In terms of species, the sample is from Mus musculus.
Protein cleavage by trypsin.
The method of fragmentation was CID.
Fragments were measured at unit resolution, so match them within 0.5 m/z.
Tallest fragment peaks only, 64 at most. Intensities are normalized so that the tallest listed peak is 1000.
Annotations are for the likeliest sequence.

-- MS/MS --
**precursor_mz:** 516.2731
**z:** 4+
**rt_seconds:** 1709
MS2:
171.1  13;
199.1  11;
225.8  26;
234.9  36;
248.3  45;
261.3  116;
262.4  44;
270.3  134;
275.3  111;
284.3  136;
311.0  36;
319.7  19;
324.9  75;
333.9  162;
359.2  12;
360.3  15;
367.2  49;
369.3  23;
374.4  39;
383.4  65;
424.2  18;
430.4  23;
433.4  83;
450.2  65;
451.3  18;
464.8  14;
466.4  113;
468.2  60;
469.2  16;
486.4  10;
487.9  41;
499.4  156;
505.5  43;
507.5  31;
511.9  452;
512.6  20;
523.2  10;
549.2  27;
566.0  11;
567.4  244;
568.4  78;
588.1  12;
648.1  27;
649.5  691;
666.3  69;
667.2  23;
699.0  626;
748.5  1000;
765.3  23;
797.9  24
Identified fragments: {"430.4": "y7++", "487.9": "y8++", "649.5": "y10++", "433.4": "y10+++", "699.0": "y11++", "466.4": "y11+++", "748.5": "y12++", "499.4": "y12+++", "797.9": "y13++", "367.2": "b1", "468.2": "b2", "567.4": "b3", "284.3": "b3++", "666.3": "b4", "333.9": "b4++", "765.3": "b5", "450.2": "b2-H2O", "275.3": "b3-H2O++", "511.9": "precursor-H2O++++", "451.3": "b2-H2O isotope", "568.4": "b3 isotope", "667.2": "b4 isotope"}
Putative peptide: (tmt)-HTVVVYC(cam)DRDTQLAR
Reliability: secure
Not ruled out: -
Molecular formula: C85[13C]4H145N26[15N]O27S; Calculated monoisotopic mass: 2061.0628 Da; Precursor mass error: +0.2 ppm; Explained intensity: 82%; Backbone bonds with an ion: 7 of 14; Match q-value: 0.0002; Source protein: Dephospho-CoA kinase domain-containing protein (Dcakd, Q8BHC4); Position in protein: 129-143; Observed mass: 2061.063 Da